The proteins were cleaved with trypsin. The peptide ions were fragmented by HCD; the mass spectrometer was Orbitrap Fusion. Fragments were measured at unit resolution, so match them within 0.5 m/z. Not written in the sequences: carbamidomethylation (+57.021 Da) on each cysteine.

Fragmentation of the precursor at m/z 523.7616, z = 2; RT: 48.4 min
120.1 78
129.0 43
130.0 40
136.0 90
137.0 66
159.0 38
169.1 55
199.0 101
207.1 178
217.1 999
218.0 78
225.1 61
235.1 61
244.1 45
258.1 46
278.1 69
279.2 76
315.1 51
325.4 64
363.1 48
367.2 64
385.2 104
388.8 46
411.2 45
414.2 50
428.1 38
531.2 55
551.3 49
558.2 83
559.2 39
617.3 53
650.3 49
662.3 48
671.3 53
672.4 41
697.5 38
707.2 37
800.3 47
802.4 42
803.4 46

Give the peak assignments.
y2 +PT at 217.1 | y4 +PA at 385.2 | b2 +SF at 235.1 | b3 +Q at 363.1 | b6 +EGL at 662.3 | y2-H2O at 199.0 | y4-H2O at 367.2 | b5-H2O at 531.2 | a2 at 207.1

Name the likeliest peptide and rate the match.
SFQEGLPAPT
Match confidence: high, 99%

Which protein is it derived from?
DNA damage-inducible protein 1 (DDI1, P40087), residues 326 to 335.

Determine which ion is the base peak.
At m/z 217.1 the ion is y2, which denotes the last 2 residues (PT), charge 1+.